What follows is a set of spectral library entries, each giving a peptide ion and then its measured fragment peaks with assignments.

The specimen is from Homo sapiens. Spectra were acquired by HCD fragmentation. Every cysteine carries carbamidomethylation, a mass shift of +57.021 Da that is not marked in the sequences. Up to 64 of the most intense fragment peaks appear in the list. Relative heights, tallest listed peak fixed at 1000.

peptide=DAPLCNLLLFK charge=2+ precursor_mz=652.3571
'99.056': 11
'120.081': 176 [imm. F]
'129.102': 150 [y1-H2O]
'130.086': 122 [y1-NH3]
'133.043': 40 [imm. C(cam)]
'141.066': 49
'147.113': 310 [y1]
'159.076': 472 [a2]
'183.149': 651 [int(PL-CO)]
'187.071': 150 [b2]
'211.144': 283 [int(PL)]
'228.135': 22 [int(NL)]
'233.164': 17
'238.118': 26
'266.114': 31 [b3-H2O]
'274.121': 21 [int(LC)]
'275.081': 56 [int(CN)]
'276.170': 44 [y2-H2O]
'284.124': 114 [b3]
'294.181': 381 [y2]
'341.219': 44 [int(NLL)]
'343.180': 32
'369.213': 17
'371.174': 116 [int(PLC)]
'388.165': 118 [int(LCN)]
'407.265': 231 [y3]
'454.305': 41 [int(NLLL)]
'456.227': 16
'468.193': 21
'484.225': 19
'485.217': 67 [int(PLCN)]
'501.249': 119 [int(LCNL)]
'510.798': 33 [y8++]
'520.349': 128 [y4]
'550.816': 16 [y9-NH3++]
'559.325': 1000 [y9++]
'569.311': 18
'570.305': 48
'581.274': 49
'586.336': 22 [y10-NH3++]
'594.844': 20 [y10++]
'597.308': 37
'598.302': 175 [int(PLCNL)]
'614.331': 76
'633.432': 61 [y5]
'683.390': 41
'694.356': 44
'711.386': 159 [int(PLCNLL)]
'730.449': 15 [y6-NH3]
'747.475': 174 [y6]
'761.399': 25
'773.471': 11
'796.471': 30
'807.444': 64
'808.437': 18
'824.467': 79
'858.456': 11
'890.484': 45 [y7-NH3]
'907.506': 753 [y7]
'954.508': 10
'971.546': 30
'1020.591': 386 [y8]
'1022.586': 39
'1117.644': 218 [y9]
Confidence: confident, 99%

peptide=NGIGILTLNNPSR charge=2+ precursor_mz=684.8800
'120.081': 184
'129.103': 216
'130.087': 65
'136.076': 99
'143.118': 66 [int(GI-CO)]
'144.077': 79 [a2]
'147.114': 71
'157.134': 71
'171.113': 33 [int(GI)]
'172.072': 431 [b2]
'173.129': 144
'175.119': 94 [y1]
'185.165': 203
'187.144': 37
'213.160': 74
'225.044': 32
'226.119': 77
'239.095': 66
'240.135': 57
'257.162': 38 [a3]
'268.129': 79 [b3-NH3]
'284.197': 32 [int(IGI)]
'285.156': 342 [b3]
'325.151': 107 [b4-NH3]
'342.175': 223 [b4]
'353.219': 66
'355.071': 83
'355.161': 33
'359.029': 158
'359.203': 109 [y3]
'398.132': 141
'410.240': 104
'427.266': 70
'429.089': 117
'438.235': 87 [b5-NH3]
'466.196': 91
'523.327': 60
'586.288': 70
'587.292': 193 [y5]
'675.876': 31 [p-H2O++]
'676.866': 383
'677.893': 90
'700.376': 177 [y6]
'710.420': 135
'762.947': 193
'767.442': 356
'799.477': 65
'801.423': 710 [y7]
'813.413': 122
'814.418': 160
'878.480': 124
'895.508': 36
'896.501': 83 [y8-H2O]
'914.507': 867 [y8]
'916.501': 33
'976.481': 59
'977.491': 81
'978.486': 96
'1008.585': 32
'1009.584': 39 [y9-H2O]
'1027.583': 205 [y9]
'1084.612': 1000 [y10]
'1167.531': 36
'1267.673': 423
Confidence: probable, 90%

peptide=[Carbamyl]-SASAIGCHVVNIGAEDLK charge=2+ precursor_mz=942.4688
'110.071': 213 [imm. H]
'129.102': 378 [y1-H2O]
'130.086': 294 [y1-NH3]
'147.113': 581 [y1]
'159.076': 87 [int(AS)]
'175.119': 120
'184.072': 291 [b2-H2O]
'209.140': 65 [int(HV-CO)]
'212.103': 66
'228.098': 133
'228.134': 91 [int(NI)]
'237.135': 85 [int(HV)]
'242.186': 64 [y2-H2O]
'245.077': 71 [int(ED)]
'246.108': 74
'260.197': 585 [y2]
'261.120': 64 [a3]
'271.104': 847 [b3-H2O]
'289.114': 268 [b3]
'298.096': 75 [int(CH)]
'299.135': 163
'316.114': 78 [int(AED)]
'317.146': 78
'342.141': 1000 [b4-H2O]
'343.160': 119
'355.118': 210 [int(GCH)]
'360.151': 298 [b4]
'373.135': 167 [int(GAED)]
'375.224': 226 [y3]
'397.167': 66 [int(CHV)]
'400.183': 65
'414.198': 207
'426.192': 61
'454.187': 257 [int(GCHV)]
'473.236': 163 [b5]
'485.236': 109
'486.217': 105
'504.266': 96 [y4]
'530.256': 61 [b6]
'553.255': 153
'567.272': 80
'575.303': 101 [y5]
'632.325': 395 [y6]
'667.299': 143
'745.410': 160 [y7]
'756.345': 66
'780.383': 248
'784.341': 94
'784.505': 213
'799.353': 70 [a8]
'827.347': 231 [b8]
'859.453': 315 [y8]
'883.412': 110
'898.423': 65 [a9]
'899.532': 256
'925.512': 88
'926.415': 154 [b9]
'958.520': 348 [y9]
'982.478': 85
'1025.483': 113 [b10]
'1057.589': 141 [y10]
'1139.527': 107 [b11]
'1194.645': 88 [y11]
'1411.701': 88 [y13]
Confidence: confident, 99%

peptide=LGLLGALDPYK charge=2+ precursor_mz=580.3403
'84.045': 65
'84.081': 19 [imm. K-NH3]
'86.097': 1000 [imm. L/I]
'101.071': 27
'102.056': 19
'110.072': 87
'115.076': 17
'120.081': 119
'129.103': 61 [y1-H2O]
'130.086': 14 [y1-NH3]
'136.076': 195 [imm. Y]
'143.118': 65 [a2]
'145.097': 25
'147.112': 47 [y1]
'157.097': 53
'159.091': 25
'171.113': 78 [b2]
'183.148': 24
'185.092': 29
'187.144': 14
'199.180': 64 [int(LL-CO)]
'211.144': 23
'215.139': 47
'227.103': 15
'227.175': 16 [int(LL)]
'229.119': 41 [int(LD)]
'230.113': 22
'233.128': 30 [int(PY-CO)]
'239.176': 52
'246.181': 21
'261.123': 21 [int(PY)]
'284.196': 220 [b3]
'310.176': 27 [y2]
'357.175': 17 [int(GALD)]
'357.249': 17
'369.284': 15
'374.316': 15
'407.229': 236 [y3]
'451.748': 103
'522.256': 54 [y4]
'532.327': 20
'556.123': 14
'587.314': 14
'615.306': 29
'635.341': 44 [y5]
'673.860': 15
'686.385': 24
'706.374': 30 [y6]
'714.377': 75
'715.389': 18
'718.410': 44
'727.875': 14
'728.399': 18
'751.099': 17
'763.396': 353 [y7]
'785.381': 17
'799.452': 27
'805.443': 25
'827.452': 20
'876.484': 195 [y8]
'898.480': 16
'902.485': 67
'986.549': 18
'1046.592': 88 [y10]
Confidence: confident, 99%

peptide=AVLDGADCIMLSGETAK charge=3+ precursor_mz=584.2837
'101.071': 87
'102.055': 228 [imm. E]
'104.053': 410 [imm. M]
'110.072': 97
'120.081': 504
'129.103': 220 [y1-H2O]
'130.050': 75
'130.086': 136 [y1-NH3]
'133.043': 135 [imm. C(cam)]
'133.061': 149
'136.076': 352
'143.118': 728 [a2]
'147.113': 288 [y1]
'159.091': 96
'171.113': 496 [b2]
'173.092': 75 [int(TA)]
'173.129': 231
'175.119': 267
'183.113': 110
'185.092': 75
'185.165': 103
'187.108': 123
'199.180': 116
'201.124': 264 [y2-NH3]
'215.139': 115
'217.137': 167 [int(IM-CO)]
'218.151': 144 [y2]
'229.118': 164 [int(LD)]
'243.134': 78
'244.093': 177 [int(DGA)]
'245.131': 86 [int(IM)]
'254.150': 78
'284.197': 84 [b3]
'286.141': 83 [int(LDG)]
'319.198': 181 [y3]
'359.119': 114 [int(DGAD)]
'428.177': 78
'472.200': 115
'502.763': 90
'505.262': 390 [y5]
'507.266': 98
'520.250': 145
'535.287': 107
'592.294': 1000 [y6]
'596.300': 74
'619.323': 144
'636.311': 150
'642.312': 79 [b7]
'659.334': 102
'691.320': 93
'705.377': 791 [y7]
'706.389': 154
'711.329': 136
'724.312': 85
'748.359': 198
'749.392': 117
'782.409': 77
'784.331': 74 [b8-H2O]
'802.344': 171 [b8]
'836.419': 750 [y8]
'907.462': 97
'915.420': 177 [b9]
'949.491': 98
'1004.514': 106
Confidence: confident, 99%